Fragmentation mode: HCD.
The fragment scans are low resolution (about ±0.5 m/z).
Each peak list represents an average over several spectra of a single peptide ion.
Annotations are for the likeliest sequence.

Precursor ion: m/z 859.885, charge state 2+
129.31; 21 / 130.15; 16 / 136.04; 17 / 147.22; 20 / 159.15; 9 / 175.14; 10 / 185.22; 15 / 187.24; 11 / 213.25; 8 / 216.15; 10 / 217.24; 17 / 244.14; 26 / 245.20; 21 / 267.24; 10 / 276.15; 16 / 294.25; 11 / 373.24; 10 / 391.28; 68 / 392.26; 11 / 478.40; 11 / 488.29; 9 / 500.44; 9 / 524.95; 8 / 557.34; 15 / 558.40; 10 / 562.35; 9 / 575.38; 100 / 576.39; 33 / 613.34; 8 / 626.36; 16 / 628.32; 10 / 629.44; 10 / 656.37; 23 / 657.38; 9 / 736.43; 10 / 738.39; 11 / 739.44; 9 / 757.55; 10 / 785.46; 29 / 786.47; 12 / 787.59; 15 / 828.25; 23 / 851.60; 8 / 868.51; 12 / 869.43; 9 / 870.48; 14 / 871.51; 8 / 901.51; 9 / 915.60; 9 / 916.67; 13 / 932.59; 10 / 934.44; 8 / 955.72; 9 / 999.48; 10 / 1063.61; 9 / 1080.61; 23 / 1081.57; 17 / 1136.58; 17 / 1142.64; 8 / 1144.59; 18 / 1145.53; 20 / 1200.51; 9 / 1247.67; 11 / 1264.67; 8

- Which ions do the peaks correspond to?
  147.22 y1 | 294.25 y2 | 478.40 y4 | 575.38 y5 | 787.59 y7 | 934.44 y8 | 1063.61 y9 | 1200.51 y10 | 738.39 y12²⁺ | 244.14 b2 | 656.37 b5 | 785.46 b6 | 932.59 b7 | 1144.59 b9 | 373.24 b3-H2O | 216.15 a2 | 628.32 a5 | 391.28 y3 or b3 | 159.15 Imm-W | 576.39 y5 M+1 | 657.38 b5 M+1 | 786.47 b6 M+1

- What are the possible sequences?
  GWFQHEM(+15.99)PDPSPFK
Reliability: 0.99